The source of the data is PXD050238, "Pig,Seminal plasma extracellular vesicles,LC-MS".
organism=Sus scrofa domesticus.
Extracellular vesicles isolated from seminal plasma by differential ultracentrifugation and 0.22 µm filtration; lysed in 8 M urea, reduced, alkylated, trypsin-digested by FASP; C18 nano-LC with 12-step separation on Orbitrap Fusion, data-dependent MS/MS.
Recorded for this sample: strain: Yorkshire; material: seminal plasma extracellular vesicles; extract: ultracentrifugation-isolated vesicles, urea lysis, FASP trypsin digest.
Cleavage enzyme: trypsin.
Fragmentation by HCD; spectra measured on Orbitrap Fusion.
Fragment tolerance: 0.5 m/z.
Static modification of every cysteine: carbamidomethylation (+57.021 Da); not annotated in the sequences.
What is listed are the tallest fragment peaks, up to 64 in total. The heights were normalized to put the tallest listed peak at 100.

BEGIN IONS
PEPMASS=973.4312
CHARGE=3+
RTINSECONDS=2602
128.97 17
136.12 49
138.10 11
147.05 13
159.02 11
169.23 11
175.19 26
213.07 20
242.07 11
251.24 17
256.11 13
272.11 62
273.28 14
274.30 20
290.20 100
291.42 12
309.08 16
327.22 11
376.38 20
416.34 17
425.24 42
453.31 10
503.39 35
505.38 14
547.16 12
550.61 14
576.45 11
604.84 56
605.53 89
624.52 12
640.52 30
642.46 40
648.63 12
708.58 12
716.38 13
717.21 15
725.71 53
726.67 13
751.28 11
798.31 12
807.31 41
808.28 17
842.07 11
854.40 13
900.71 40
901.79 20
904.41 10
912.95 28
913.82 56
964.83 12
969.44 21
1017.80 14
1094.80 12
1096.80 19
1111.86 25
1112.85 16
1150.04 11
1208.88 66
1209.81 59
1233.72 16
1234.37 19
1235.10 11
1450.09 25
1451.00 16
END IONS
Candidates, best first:
  SSDYPASWAEPDYPGSPPNPYHSGPSR, firm, 99%
Mods: none
Elemental formula: C130H176N34O44
Calculated monoisotopic mass: 2917.2580 Da
Bonds covered: 13 of 26
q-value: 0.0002
Residues the ladder does not order: S1-D3, P5-S7, W8-E10, P11-D12, P14-G15, P18-N19, P20-Y21, G24-R27
Peak labels:
290.20,b3
1208.88,y11 or b22++
604.84,y11++
725.71,y14++
136.12,imm. Y
807.31,y15++
900.71,y8
503.39,y5
640.52,y6
912.95,y17++
175.19,b2 or y1
1111.86,y10
901.79,y8 13C
416.34,y4
1112.85,y10 13C
1233.72,y23++
1094.80,b10 or y10-NH3
708.58,b7
648.63,y12++
453.31,b4